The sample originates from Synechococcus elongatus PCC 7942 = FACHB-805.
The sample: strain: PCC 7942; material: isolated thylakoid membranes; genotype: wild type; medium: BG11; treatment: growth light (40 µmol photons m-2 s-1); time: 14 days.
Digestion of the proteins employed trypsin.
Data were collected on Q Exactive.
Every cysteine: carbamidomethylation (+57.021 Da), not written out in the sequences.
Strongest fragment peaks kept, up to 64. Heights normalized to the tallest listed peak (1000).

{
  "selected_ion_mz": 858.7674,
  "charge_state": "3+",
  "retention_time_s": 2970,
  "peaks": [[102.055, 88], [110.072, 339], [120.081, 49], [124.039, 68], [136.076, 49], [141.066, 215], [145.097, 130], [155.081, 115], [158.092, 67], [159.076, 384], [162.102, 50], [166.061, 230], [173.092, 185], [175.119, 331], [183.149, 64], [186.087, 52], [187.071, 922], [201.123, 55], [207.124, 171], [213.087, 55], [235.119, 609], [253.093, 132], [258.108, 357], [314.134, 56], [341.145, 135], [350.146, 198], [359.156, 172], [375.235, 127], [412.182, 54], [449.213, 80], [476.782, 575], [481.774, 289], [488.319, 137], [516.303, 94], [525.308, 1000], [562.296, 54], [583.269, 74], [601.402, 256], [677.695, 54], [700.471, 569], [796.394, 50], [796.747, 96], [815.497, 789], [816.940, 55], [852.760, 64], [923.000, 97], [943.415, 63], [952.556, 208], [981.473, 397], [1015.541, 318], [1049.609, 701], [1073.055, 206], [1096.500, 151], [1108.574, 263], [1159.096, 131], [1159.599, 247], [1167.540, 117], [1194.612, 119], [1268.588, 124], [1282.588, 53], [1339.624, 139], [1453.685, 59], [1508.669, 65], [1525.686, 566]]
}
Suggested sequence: GEATADGQGRPLEQDPHDVLLSLR
Assignment confidence: 99%
PTMs: none
Molecular formula: C108H176N34O39
Theoretical neutral mass: 2573.2834 Da
Bonds covered: 15 of 23
Protein's organism: Synechococcus elongatus
Precursor neutral mass: 2573.280 Da
Order not fixed by the main ion series: G1-E2, G7-Q8, G9-R10, P11-D15, S22-L23
Matched peaks:
y1: 175.119
y3: 375.235
y4: 488.319
y5: 601.402
y6: 700.471
y7: 815.497
y8: 952.556
y8^2: 476.782
y9: 1049.609
y9^2: 525.308
y16^2: 923.000
y18^2: 1015.541
y19^2: 1073.055
y20^2: 1108.574
y21^2: 1159.096
y22^2: 1194.612
y22^3: 796.747
b2: 187.071
b3: 258.108
b4: 359.156
b10: 943.415
b15: 1525.686
y1-NH3: 158.092
y9-H2O^2: 516.303
b4-H2O: 341.145
b5-H2O: 412.182
b15-NH3: 1508.669
a2: 159.076
precursor-H2O^3: 852.760
int. AT-CO: 145.097
int. AT-H2O: 155.081
int. AT: 173.092
int. GQ: 186.087
int. LS: 201.123
int. PH-CO: 207.124
int. DP: 213.087
int. PH: 235.119
int. HD: 253.093
int. DPH: 350.146
int. PHDV: 449.213
int. PHDVL: 562.296
int. PLEQD: 583.269
imm(E): 102.055
imm(H): 110.072
y21^2+i: 1159.599